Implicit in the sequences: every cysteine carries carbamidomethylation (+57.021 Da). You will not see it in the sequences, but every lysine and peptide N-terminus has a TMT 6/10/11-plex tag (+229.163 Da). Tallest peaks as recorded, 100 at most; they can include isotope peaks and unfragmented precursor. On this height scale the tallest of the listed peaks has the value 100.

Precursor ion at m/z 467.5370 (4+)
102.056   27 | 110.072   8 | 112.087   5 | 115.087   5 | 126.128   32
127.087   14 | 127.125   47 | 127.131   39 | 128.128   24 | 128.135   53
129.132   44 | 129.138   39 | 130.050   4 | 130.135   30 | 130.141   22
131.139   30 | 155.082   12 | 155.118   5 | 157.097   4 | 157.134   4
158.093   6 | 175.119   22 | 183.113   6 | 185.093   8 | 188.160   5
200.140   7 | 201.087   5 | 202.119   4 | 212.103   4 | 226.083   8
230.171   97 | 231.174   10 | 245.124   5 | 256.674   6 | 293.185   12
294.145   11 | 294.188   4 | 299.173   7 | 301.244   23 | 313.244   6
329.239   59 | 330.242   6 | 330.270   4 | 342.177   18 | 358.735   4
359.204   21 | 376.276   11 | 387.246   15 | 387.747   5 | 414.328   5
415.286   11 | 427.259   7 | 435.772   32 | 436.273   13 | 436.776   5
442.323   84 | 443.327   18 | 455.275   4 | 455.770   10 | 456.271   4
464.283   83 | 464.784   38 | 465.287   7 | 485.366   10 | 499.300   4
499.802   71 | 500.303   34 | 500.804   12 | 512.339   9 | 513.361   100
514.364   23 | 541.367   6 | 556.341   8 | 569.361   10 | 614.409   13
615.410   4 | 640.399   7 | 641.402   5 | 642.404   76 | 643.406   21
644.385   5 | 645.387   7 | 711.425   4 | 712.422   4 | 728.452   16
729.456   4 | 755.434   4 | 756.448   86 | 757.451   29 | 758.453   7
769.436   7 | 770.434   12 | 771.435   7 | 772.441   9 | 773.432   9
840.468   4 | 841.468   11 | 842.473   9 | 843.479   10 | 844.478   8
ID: VLAENLAGPGKPSR
Estimated confidence: near certain, 99%
Modified residues: only the fixed ones; Formula: C77[13C]8H145N21[15N]2O23; Cleavages seen: 12 of 13; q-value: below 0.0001; Protein: Titin (Ttn, A2ASS6); Position in protein: 15746-15759; Protein's organism: Mus musculus; Precursor neutral mass: 1866.119 Da; Residues the ladder does not order: P12-S13
Matched peaks: 102.056 immonium E, 112.087 immonium R-NH3, 126.128 tag reporter, 127.087 internal-GP-CO, 127.125 tag reporter, 127.131 tag reporter, 128.128 tag reporter, 128.135 tag reporter, 129.132 tag reporter, 129.138 tag reporter, 130.135 tag reporter, 130.141 tag reporter, 131.139 tag reporter, 155.082 internal-GP, 157.097 internal-PS-CO, 158.093 y1-NH3, 175.119 y1, 185.093 internal-PS, 201.087 internal-AE, 212.103 internal-GPG, 230.171 cleaved tag, 231.174 cleaved tag M+1, 245.124 y2-NH3, 299.173 internal-NLA, 301.244 a1, 329.239 b1, 330.242 b1 M+1, 342.177 y3-NH3, 358.735 y4 2+, 359.204 y3, 387.246 y5 2+, 387.747 y5 2+ M+1, 414.328 a2, 415.286 internal-GK, 427.259 y6-NH3 2+, 435.772 y6 2+, 436.273 y6 2+ M+1, 436.776 y6 2+ M+2, 442.323 b2, 443.327 b2 M+1, 455.275 y7-H2O 2+, 455.770 y7-NH3 2+, 456.271 y7-NH3 2+ M+1, 464.283 y7 2+, 464.784 y7 2+ M+1, 465.287 y7 2+ M+2, 485.366 a3, 499.802 y8 2+, 500.303 y8 2+ M+1, 500.804 y8 2+ M+2, 512.339 internal-PGK, 513.361 b3, 514.364 b3 M+1, 556.341 y9 2+, 569.361 internal-GPGK, 614.409 a4, 615.410 a4 M+1, 642.404 b4, 643.406 b4 M+1, 728.452 a5, 729.456 a5 M+1, 756.448 b5, 757.451 b5 M+1, 758.453 b5 M+2

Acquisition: Sample origin: Mus musculus. Proteomics of mouse muscle with chronic mTORC1 stimulation through muscle-specific Tsc1 deletion, with or without PKB/Akt stimulation, compared with controls. The study tests how mTORC1 drives ubiquitin-proteasome system stimulation and muscle atrophy. Recorded for this sample: material: skeletal muscle. Digest: trypsin. Recorded on Q Exactive HF.